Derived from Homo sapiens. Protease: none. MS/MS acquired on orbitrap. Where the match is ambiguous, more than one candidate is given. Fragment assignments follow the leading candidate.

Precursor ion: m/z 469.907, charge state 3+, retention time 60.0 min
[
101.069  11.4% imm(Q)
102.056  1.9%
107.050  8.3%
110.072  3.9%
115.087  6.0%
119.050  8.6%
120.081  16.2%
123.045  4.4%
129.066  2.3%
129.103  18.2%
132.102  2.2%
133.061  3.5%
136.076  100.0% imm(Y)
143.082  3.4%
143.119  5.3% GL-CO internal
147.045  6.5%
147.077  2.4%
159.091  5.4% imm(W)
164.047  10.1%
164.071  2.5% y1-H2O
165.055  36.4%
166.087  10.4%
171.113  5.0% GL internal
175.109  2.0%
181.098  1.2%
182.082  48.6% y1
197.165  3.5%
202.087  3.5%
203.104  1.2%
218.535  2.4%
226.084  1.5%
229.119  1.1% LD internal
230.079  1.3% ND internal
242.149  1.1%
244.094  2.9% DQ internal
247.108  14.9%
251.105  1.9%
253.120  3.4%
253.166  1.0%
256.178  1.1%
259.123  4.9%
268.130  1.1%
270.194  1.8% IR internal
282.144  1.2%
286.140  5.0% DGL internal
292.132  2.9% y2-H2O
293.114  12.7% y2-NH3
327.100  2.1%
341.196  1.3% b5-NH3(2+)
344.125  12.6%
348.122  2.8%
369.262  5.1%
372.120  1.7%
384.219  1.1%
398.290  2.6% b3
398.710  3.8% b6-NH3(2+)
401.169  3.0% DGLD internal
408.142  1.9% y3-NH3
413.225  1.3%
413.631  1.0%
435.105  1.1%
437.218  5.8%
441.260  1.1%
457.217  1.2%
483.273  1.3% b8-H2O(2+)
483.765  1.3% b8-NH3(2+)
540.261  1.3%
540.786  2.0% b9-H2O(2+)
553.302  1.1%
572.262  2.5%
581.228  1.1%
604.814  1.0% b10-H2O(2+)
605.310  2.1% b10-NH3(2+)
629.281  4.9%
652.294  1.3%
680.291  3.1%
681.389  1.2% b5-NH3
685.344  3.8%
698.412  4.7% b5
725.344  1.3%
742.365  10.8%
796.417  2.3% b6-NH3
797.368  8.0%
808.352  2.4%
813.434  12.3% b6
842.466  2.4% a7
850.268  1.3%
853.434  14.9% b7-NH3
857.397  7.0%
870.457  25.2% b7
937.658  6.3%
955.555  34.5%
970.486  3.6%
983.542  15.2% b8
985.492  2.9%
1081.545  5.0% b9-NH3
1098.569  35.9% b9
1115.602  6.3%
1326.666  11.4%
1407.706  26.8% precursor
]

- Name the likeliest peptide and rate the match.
  KIRWNDGLDQY
Confidence in the match: very strong
Other contenders: none in contention

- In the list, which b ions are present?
  b3, b5, b6, b7, b8 and b9.

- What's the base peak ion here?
  Peak m/z 136.076 -> imm(Y): the immonium ion of tyrosine.

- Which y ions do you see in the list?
  y1.